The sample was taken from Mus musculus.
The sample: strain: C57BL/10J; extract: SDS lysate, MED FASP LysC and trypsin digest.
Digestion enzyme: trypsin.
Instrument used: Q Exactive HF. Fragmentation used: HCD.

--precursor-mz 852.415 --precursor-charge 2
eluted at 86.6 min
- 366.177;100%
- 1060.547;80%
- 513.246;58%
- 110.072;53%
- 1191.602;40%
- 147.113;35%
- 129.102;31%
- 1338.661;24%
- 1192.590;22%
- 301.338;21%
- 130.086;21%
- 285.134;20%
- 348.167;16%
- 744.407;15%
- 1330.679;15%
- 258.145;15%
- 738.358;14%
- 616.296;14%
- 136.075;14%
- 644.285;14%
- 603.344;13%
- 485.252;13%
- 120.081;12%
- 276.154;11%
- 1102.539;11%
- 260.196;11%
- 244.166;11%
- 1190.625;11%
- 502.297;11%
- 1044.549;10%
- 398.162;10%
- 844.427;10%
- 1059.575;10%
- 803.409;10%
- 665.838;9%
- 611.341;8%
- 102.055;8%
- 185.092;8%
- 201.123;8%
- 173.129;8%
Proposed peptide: DIHFMPCSGLTGANIK
Confidence: 50%
Lower-ranked matches: DIHFMPCSGLTGANLK 50%
The sequence fits with Ile and with Leu.
Matched peaks (first sequence):
mz,ion
147.11,y1 +K
260.20,y2 +I
502.30,y5 +GAN
603.34,y6 +T
1060.55,y11
1338.66,y13 +FM
738.36,y14++ +H
366.18,b3 +DIH
513.25,b4 +F
644.29,b5 +M
129.10,y1-H2O
130.09,y1-NH3
348.17,b3-H2O
201.12,a2
485.25,a4
258.15,int SGL
285.13,int HF
110.07,immonium H
120.08,immonium F